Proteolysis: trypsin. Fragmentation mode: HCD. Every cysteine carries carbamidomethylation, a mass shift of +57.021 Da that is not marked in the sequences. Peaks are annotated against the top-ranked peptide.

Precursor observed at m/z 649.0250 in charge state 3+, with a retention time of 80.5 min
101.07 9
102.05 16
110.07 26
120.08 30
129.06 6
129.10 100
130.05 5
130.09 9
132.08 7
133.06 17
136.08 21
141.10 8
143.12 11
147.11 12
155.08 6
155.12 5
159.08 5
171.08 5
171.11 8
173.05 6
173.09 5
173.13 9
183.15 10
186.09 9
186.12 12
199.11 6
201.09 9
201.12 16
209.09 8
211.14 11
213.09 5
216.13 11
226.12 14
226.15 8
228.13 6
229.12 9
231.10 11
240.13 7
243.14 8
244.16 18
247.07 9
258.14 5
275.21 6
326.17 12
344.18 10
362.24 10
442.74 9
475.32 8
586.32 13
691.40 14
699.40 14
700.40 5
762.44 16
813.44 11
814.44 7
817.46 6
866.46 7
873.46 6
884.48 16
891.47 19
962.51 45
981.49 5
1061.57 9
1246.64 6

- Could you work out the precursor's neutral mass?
  Neutral mass = 3 × (m/z − 1.00728) = 1944.053 Da.

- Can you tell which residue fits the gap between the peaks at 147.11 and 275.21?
  Taking the difference yields 128.10, in agreement with lysine (K), residue mass 128.09.

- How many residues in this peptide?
  Length: 18 residues.

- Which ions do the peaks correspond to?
  y1+ +K: 147.11
y2+ +K: 275.21
y3+ +S: 362.24
y4+ +L: 475.32
y6+ +SE: 691.40
y7+ +A: 762.44
y8+ +E: 891.47
y9+ +A: 962.51
y10+ +V: 1061.57
y12+ +NA: 1246.64
b2+ +NK: 243.14
b5+ +TEL: 586.32
b6+ +I: 699.40
b7+ +N: 813.44
b8+ +A: 884.48
b8++: 442.74
y1-H2O+: 129.10
y1-NH3+: 130.09
y8-H2O+: 873.46
b2-NH3+: 226.12
b8-H2O+: 866.46
internal-TEL-H2O: 326.17
internal-TEL: 344.18
Imm-E: 102.05

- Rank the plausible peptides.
  NKTELINAVAEASELSKK
Confidence: secure

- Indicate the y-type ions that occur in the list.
  y1, y2, y3, y4, y6, y7, y8, y9, y10 and y12.